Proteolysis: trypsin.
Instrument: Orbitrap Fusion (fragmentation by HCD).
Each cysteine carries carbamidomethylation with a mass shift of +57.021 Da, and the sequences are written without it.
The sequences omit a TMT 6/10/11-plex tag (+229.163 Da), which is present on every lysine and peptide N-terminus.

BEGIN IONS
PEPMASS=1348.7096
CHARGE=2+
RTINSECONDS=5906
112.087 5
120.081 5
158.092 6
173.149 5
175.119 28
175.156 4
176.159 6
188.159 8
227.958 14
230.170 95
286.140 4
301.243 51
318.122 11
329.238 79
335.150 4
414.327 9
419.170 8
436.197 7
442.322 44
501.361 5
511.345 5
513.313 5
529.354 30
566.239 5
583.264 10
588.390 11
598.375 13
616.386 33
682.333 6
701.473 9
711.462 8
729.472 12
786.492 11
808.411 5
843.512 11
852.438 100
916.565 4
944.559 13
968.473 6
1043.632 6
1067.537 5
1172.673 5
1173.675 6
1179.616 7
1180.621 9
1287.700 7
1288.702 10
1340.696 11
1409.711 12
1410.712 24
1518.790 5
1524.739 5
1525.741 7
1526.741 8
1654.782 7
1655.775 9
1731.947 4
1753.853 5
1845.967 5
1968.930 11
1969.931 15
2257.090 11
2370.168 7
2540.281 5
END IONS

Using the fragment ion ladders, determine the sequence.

Precursor m/z 1348.7096, charge 2+, neutral mass 2695.405 Da.

y series, reading in from the C-terminus, initial value water plus a proton (19.018):
y1 175.119: +156.101 = R
y2 335.150: +160.031 = C(+57.02)
y3 436.197: +101.047 = T
y4 583.264: +147.067 = F
y5 682.333: +99.069 = V
y7 852.438: +170.105 = a gap that could be A + V, or G + L/I
y(n) 1179.616: +327.178 = a gap of unknown composition
y(n) 1409.711: +230.095 = a gap that could be E + T, or M + V
y(n) 1524.739: +115.028 = D
Step from the last y ion to MH+: 1171.67 = a gap of unknown composition

From a start of one proton (1.007), the b ions read from the N-terminal end:
b1 329.238: +328.231 = V with the terminal +229.16
b2 442.322: +113.084 = L/I
b3 529.354: +87.032 = S
b4 616.386: +87.032 = S
b5 729.472: +113.086 = L/I
b6 786.492: +57.020 = G
b7 843.512: +57.020 = G
b8 944.559: +101.047 = T
b9 1043.632: +99.073 = V
b10 1172.673: +129.041 = E
b11 1287.700: +115.027 = D

Together the steps give VLSSLGGTVED<230.095><327.178><170.105>VFTCR, with each open stretch written as its mass. Leu and Ile weigh the same, so both are written L.

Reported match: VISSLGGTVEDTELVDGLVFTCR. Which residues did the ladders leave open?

Gap 230.095 -> TE (230.090)
Gap 327.178 -> LVD (327.179)
Gap 170.105 -> GL (170.106)
The whole peptide comes to 2695.394 Da, against 2695.405 measured.

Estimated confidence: confident, 99%
Marked peaks: 112.087 = immonium R-17, 120.081 = immonium F, 158.092 = y_1-17, 175.119 = y_1, 230.170 = whole tag, 286.140 = DGL internal, 301.243 = a_1, 318.122 = y_2-17, 329.238 = b_1, 335.150 = y_2, 414.327 = a_2, 419.170 = y_3-17, 436.197 = y_3, 442.322 = b_2, 501.361 = a_3, 511.345 = b_3-18, 529.354 = b_3, 566.239 = y_4-17, 583.264 = y_4, 588.390 = a_4, 598.375 = b_4-18, 616.386 = b_4, 682.333 = y_5, 701.473 = a_5, 711.462 = b_5-18, 729.472 = b_5, 786.492 = b_6, 843.512 = b_7, 852.438 = y_7, 916.565 = a_8, 944.559 = b_8, 1043.632 = b_9, 1172.673 = b_10, 1173.675 = b_10 isotope, 1179.616 = y_10, 1180.621 = y_10 isotope, 1287.700 = b_11, 1288.702 = b_11 isotope, 1409.711 = y_12, 1524.739 = y_13, 1525.741 = y_13 isotope, 1526.741 = y_13 2nd isotope